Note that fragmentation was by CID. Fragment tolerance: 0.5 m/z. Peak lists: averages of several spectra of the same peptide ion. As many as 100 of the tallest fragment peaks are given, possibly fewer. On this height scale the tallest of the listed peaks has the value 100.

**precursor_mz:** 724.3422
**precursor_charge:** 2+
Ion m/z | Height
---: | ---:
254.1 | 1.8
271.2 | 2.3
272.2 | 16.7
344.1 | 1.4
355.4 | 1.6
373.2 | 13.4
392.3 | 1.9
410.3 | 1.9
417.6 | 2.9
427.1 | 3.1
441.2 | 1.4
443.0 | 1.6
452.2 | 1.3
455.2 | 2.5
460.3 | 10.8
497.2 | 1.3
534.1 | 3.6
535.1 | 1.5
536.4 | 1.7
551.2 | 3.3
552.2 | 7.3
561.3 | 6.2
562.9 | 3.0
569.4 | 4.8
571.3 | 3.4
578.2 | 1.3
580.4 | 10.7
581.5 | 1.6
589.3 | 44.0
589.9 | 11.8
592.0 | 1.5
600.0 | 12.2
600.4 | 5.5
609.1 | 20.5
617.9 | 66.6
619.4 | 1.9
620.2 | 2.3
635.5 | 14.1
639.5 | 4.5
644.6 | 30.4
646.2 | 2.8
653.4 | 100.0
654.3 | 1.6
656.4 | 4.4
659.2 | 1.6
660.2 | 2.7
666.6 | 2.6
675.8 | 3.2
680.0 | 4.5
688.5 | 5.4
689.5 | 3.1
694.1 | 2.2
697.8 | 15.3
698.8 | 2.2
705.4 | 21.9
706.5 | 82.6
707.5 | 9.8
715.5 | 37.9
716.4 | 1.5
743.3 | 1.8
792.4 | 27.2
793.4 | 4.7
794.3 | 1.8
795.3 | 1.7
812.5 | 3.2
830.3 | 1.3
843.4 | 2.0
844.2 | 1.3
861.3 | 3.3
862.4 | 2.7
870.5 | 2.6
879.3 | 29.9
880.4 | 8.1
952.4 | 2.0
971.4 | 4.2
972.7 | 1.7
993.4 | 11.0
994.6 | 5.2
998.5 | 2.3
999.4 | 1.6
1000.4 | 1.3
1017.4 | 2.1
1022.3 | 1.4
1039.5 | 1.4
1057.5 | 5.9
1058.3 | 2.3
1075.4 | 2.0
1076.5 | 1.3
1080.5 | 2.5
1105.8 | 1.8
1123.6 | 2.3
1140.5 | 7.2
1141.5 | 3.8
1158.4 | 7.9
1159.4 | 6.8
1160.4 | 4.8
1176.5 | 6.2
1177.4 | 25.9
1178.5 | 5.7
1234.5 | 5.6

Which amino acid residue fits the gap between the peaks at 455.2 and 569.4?
Observed difference: 114.2. Matching residue: asparagine (N). Residue mass: 114.0.

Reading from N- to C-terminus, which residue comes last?
Arginine, written R.

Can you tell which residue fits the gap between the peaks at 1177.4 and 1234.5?
Measured gap 57.1 versus residue mass 57.0: a match to glycine (G).

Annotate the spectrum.
272.2 y2, 373.2 y3, 460.3 y4, 561.3 y5, 705.4 y7, 792.4 y8, 879.3 y9, 993.4 y10, 1080.5 y11, 1177.4 y12, 589.3 y12++, 1234.5 y13, 617.9 y13++, 653.4 y14++, 271.2 b4, 455.2 b6, 569.4 b7, 656.4 b8, 1075.4 b13, 1176.5 b14, 861.3 y9-H2O, 580.4 y12-H2O++, 551.2 b7-H2O, 552.2 b7-NH3, 971.4 b12-NH3, 1057.5 b13-H2O, 1158.4 b14-H2O, 715.5 precursor-H2O++, 793.4 y8 iso1, 880.4 y9 iso1, 994.6 y10 iso1, 1076.5 b13 iso1, 1178.5 y12 iso1

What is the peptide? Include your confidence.
1. AAAGPSNSSSGTSTPR 99%